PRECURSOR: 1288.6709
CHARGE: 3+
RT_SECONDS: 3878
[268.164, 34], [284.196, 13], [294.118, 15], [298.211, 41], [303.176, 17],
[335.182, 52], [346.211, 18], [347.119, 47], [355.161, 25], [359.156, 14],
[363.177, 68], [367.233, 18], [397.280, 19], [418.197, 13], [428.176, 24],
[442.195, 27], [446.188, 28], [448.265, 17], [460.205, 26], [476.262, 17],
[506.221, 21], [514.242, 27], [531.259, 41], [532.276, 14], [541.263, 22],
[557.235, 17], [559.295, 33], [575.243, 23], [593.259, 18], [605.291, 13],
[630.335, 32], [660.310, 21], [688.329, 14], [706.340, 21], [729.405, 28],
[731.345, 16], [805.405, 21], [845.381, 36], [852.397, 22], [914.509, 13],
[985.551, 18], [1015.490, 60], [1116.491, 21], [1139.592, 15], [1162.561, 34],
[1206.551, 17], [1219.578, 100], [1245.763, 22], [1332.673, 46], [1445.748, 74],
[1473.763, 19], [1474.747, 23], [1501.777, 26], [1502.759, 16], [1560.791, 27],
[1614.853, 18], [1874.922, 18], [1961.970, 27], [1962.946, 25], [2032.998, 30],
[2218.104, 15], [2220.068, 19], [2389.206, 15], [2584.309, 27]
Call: LSSGDVFVIPAGHPVAVK(cam)ASSNLDLLGFGINAENNQR (confidence 0.70); or LSSGDVFVIPAGH(cam)PVAVKASSNLDLLGFGINAENNQR (confidence 0.15)
Positional isomers that this scan does not fully resolve.
Observed mass: 3862.991 Da
Ions assigned, assuming the first:
m/z 303.176: y2
m/z 531.259: y4
m/z 660.310: y5
m/z 731.345: y6
m/z 845.381: y7
m/z 1015.490: y9
m/z 1162.561: y10
m/z 1219.578: y11
m/z 1332.673: y12
m/z 1445.748: y13
m/z 1560.791: y14
m/z 1874.922: y17
m/z 1961.970: y18
m/z 2032.998: y19
m/z 2218.104: y20
m/z 2584.309: y24
m/z 1473.763: y28 2+
m/z 460.205: b5
m/z 706.340: b7
m/z 805.405: b8
m/z 514.242: y4-NH3
m/z 442.195: b5-H2O
m/z 541.263: b6-H2O
m/z 688.329: b7-H2O
m/z 1501.777: b30-NH3 2+
m/z 268.164: internal PVA
m/z 284.196: internal LLG
m/z 346.211: internal VFV
m/z 347.119: internal SSGD
m/z 359.156: internal SGDV
m/z 363.177: internal PAGH
m/z 367.233: internal PVAV
m/z 559.295: internal PAGHPV

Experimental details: Enzyme used for proteolysis: trypsin. Method used for fragmentation: HCD.